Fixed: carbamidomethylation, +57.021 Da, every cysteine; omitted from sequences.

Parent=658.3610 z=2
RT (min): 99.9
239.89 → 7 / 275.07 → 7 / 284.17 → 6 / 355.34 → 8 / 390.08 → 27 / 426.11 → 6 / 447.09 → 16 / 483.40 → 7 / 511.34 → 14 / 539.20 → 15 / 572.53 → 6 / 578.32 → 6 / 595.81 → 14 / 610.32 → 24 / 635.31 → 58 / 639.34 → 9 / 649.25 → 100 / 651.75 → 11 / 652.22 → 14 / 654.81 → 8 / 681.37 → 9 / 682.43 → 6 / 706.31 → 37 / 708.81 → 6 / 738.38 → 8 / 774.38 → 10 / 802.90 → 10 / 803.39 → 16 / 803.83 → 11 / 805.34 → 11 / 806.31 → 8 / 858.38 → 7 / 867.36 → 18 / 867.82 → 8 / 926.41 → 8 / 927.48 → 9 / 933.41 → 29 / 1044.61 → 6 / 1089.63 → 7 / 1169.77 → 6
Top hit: LLGVQVAGMGN(+0.98)GAK (95%)
Modified residues: deamidation on N11
Formula: C56H98N16O18S
Precursor mass error: +8.3 ppm
Matched intensity: 64%
Cleavages seen: 10 of 13
Organism: Desulfococcus multivorans
Measured neutral mass: 1314.707 Da
Peaks accounted for: [(275.07, "y3"), (284.17, "b3"), (355.34, "a4"), (390.08, "y4"), (447.09, "y5"), (483.40, "a5"), (511.34, "b5"), (578.32, "y6"), (610.32, "b6"), (635.31, "y7"), (649.25, "prec-H2O²⁺"), (681.37, "b7"), (706.31, "y8"), (738.38, "b8"), (805.34, "y9"), (926.41, "b10"), (933.41, "y10"), (1089.63, "y12")]

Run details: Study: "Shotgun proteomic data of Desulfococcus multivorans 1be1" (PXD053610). Taxonomy: Desulfococcus multivorans DSM 2059. The sample: strain: 1be1 (DSM 2059); material: cells; extract: whole-cell lysate, tryptic digest (soluble proteins, shotgun). Proteolytic enzyme: trypsin. Spectrometer: Bruker Daltonics amaZon series. Low-resolution MS/MS; allow 0.5 m/z on fragment masses.